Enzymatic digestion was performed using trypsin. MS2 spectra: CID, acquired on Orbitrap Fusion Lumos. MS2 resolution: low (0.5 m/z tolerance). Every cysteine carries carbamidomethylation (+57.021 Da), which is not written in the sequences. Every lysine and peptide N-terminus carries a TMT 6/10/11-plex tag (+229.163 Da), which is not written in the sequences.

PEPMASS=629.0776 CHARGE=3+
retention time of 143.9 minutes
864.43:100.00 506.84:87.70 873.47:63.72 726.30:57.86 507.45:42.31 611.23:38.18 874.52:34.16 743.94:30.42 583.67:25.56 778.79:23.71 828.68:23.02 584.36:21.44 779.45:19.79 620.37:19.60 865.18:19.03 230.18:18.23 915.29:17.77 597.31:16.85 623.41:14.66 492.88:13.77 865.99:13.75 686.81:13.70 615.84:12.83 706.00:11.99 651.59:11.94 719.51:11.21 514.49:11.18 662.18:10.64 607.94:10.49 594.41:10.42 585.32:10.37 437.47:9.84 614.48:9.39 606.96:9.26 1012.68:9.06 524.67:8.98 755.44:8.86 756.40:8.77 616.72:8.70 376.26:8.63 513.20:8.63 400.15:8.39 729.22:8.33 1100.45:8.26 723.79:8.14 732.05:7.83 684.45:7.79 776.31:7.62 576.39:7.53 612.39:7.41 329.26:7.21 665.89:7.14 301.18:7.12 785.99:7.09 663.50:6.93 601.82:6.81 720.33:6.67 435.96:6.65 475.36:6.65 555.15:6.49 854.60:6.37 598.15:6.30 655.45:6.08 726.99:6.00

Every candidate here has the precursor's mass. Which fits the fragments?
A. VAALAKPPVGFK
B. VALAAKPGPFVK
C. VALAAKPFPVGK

B
b and y ions that find a matching peak: 16 for A, 22 for B and 19 for C.

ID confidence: high, 99%
Annotated peaks:
m/z 376.26: y1
m/z 475.36: y2
m/z 719.51: y4
m/z 776.31: y5
m/z 873.47: y6
m/z 437.47: y6++
m/z 615.84: y7++
m/z 651.59: y8++
m/z 686.81: y9++
m/z 743.94: y10++
m/z 779.45: y11++
m/z 329.26: b1
m/z 400.15: b2
m/z 513.20: b3
m/z 584.36: b4
m/z 655.45: b5
m/z 1012.68: b6
m/z 506.84: b6++
m/z 706.00: b10++
m/z 755.44: b11++
m/z 301.18: a1
m/z 585.32: b4 M+1
m/z 720.33: y4 M+1
m/z 874.52: y6 M+1